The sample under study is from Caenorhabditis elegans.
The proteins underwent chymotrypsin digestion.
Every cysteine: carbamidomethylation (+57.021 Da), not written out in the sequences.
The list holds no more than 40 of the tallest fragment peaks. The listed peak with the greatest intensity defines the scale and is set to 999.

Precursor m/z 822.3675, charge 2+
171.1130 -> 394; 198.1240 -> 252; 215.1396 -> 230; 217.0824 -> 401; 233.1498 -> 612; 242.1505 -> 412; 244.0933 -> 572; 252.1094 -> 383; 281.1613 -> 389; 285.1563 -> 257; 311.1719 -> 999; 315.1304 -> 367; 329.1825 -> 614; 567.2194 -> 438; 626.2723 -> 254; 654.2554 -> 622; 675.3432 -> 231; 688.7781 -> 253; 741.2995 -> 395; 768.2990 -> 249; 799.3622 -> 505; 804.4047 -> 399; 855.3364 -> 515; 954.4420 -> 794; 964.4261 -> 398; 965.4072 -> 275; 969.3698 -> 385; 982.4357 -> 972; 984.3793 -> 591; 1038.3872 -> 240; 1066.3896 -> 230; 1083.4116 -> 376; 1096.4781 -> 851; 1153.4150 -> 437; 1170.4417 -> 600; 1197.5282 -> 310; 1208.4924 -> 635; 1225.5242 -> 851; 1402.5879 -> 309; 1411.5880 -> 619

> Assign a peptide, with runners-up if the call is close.
1) (ac)-AKSNSNNSHNEADTL [very high]

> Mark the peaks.
y2-H2O: 215.14
int. DT: 217.08
y2: 233.15
b2: 242.15
int. NE: 244.09
int. HN: 252.11
b3-H2O: 311.17
int. NEA: 315.13
b3: 329.18
y7: 799.36
a9: 954.44
b9-H2O: 964.43
b9-NH3: 965.41
b9: 982.44
b10: 1096.48
a11: 1197.53
b11-NH3: 1208.49
b11: 1225.52
y13: 1402.59
b13: 1411.59

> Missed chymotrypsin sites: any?
Zero.

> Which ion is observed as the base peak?
m/z 311.1719 is assigned as b3-H2O, that is, the first 3 residues (AKS), charge 1+ after loss of water.